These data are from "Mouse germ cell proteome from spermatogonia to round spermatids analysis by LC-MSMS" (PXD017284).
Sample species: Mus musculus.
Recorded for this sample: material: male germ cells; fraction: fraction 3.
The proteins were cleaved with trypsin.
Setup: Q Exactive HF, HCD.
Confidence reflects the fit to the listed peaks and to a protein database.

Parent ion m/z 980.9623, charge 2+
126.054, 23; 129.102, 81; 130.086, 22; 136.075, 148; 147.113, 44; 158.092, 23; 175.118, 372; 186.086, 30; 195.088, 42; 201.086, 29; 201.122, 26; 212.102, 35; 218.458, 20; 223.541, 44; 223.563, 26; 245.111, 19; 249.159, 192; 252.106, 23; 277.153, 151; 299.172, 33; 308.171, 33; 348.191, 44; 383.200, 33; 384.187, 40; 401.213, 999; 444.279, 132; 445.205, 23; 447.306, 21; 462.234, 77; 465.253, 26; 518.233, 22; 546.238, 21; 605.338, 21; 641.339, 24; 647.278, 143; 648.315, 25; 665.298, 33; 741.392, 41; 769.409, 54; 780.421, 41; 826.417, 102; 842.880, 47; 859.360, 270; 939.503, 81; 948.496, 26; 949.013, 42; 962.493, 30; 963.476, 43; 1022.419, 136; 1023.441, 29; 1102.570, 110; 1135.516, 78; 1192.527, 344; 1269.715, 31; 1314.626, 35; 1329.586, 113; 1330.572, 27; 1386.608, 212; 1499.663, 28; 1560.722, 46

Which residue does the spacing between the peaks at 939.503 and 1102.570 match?
The gap comes to 163.067. The residue that fits is tyrosine (Y), residue mass 163.063.

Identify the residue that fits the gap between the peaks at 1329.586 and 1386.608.
The match is glycine (G): gap 57.022, residue mass 57.021.

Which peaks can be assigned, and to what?
175.12 y1, 401.21 y3, 647.28 y5, 859.36 y7, 1022.42 y8, 1135.52 y9, 1192.53 y10, 1329.59 y11, 665.30 y11++, 1386.61 y12, 842.88 y15++, 277.15 b2, 348.19 b3, 462.23 b4, 769.41 b7, 826.42 b8, 939.50 b9, 1102.57 b10, 1314.63 b12, 1560.72 b14, 158.09 y1-NH3, 383.20 y3-H2O, 384.19 y3-NH3, 445.21 b4-NH3, 249.16 a2, 186.09 int(AN), 195.09 int(GH), 252.11 int(GHG), 299.17 int(IAN), 308.17 int(LGH), 136.08 immonium Y

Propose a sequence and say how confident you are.
YIANLGHGLYPDMDPER - near certain

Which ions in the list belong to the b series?
b2, b3, b4, b7, b8, b9, b10, b12 and b14.